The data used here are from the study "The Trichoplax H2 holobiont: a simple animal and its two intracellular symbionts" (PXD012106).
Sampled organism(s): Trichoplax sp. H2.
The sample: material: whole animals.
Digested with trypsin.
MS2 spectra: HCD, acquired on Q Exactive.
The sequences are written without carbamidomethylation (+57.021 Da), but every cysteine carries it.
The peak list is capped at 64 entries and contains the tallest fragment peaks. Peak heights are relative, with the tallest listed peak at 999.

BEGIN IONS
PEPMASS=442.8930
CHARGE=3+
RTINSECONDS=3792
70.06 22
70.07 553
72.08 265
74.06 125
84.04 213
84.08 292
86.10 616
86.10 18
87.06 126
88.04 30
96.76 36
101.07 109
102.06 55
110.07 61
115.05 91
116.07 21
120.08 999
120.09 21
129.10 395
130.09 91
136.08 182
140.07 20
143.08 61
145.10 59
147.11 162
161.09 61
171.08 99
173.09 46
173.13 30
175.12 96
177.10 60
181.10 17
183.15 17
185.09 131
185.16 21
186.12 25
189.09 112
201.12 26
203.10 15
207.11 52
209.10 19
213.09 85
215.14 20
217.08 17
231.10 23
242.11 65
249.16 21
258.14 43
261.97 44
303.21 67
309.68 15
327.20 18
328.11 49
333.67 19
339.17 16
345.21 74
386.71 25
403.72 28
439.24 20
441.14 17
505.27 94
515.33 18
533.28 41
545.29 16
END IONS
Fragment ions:
y1 +K: 147.11
y1 2+: 74.06
y2 +R: 303.21
y4 +SD: 505.27
y5 2+ +I: 309.68
y7 2+ +TS: 403.72
y8 2+ +A: 439.24
y10 2+ +ST: 533.28
b2 +GG: 115.05
y1-H2O: 129.10
y1-NH3: 130.09
a2: 87.06
immonium K-NH3: 84.08
immonium L/I: 86.10
immonium D: 88.04
immonium F: 120.08
Possible identities: {"GGFSTATSISDRK": 0.99}
Modifications: none
Formula: C55H91N17O21
Theoretical neutral mass: 1325.6575 Da
Matched intensity: 51%
Bond coverage: 8 of 12
Observed mass: 1325.657 Da